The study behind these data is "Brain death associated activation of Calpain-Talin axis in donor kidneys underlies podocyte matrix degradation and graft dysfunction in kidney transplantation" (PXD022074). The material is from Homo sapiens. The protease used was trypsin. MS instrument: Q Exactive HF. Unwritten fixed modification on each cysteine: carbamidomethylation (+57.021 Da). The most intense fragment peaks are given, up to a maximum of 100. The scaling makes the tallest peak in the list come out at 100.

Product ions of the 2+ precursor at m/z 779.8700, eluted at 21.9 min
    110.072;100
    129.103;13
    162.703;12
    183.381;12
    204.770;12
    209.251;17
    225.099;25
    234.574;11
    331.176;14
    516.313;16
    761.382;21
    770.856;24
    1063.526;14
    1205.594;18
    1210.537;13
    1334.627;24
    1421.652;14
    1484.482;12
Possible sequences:
1. HSEAATAQREEW[+15.9949]K - 40%
Measured neutral mass: 1557.725 Da
What each peak is:
110.072,Imm-H
129.103,y(1)-H2O
225.099,b(2)
331.176,y(2)-H2O
770.856,precursor-H2O++
1063.526,y(8)
1205.594,y(10)
1210.537,b(11)
1334.627,y(11)
1421.652,y(12)